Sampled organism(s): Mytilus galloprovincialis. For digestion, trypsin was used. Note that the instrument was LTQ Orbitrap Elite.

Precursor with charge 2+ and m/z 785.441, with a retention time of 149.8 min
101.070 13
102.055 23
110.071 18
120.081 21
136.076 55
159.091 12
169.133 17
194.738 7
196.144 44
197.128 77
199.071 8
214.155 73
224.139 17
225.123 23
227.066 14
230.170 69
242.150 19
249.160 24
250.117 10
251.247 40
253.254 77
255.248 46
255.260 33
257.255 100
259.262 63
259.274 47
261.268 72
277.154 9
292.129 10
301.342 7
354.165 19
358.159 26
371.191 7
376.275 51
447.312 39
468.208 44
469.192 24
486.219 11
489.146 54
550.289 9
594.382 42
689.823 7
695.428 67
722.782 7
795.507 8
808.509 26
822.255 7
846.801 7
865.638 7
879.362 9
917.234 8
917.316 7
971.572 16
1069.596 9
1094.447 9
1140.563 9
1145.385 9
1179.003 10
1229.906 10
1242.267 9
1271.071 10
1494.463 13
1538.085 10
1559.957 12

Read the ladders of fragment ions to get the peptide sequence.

Precursor neutral mass is 1568.867 Da (m/z 785.441, charge state 2+).

Stepping through the y ions from the C-terminus, beginning from water plus a proton (19.018):
y1 376.275: +357.257 = K(+229.16)
y2 447.312: +71.037 = A
y3 594.382: +147.070 = F
y4 695.428: +101.046 = T
y5 808.509: +113.081 = L/I
y6 971.572: +163.063 = Y
What is left from the last y ion to MH+: 598.30 = a gap that this step does not resolve

b series | from N-terminus | start H+ (1.007):
b2 242.150: +241.143 = possibly L/I + Q
b3 371.191: +129.041 = E
b4 486.219: +115.028 = D

Joining the ladders at b 486.219 and y 971.572: 113.09 = L/I

From these steps alone: (241.143 Da)EDLYLTFAK[TMT6plex]. I and L are not distinguished.

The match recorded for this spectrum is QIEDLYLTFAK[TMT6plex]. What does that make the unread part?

QI weighs 241.143, for the gap of 241.143.
Its calculated mass is 1568.865 Da, and the precursor gives 1568.867.

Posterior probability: 0.99
Matched peaks: 214.155: a2, 230.170: intact tag, 695.428: y4, 136.076: imm(Y), 376.275: y1, 468.208: b4-18, 594.382: y3, 447.312: y2, 808.509: y5, 358.159: IED internal, 469.192: b4-17, 102.055: imm(E), 225.123: b2-17, 120.081: imm(F), 354.165: b3-17, 242.150: b2, 224.139: b2-18, 971.572: y6, 101.070: a1, 486.219: b4, 371.191: b3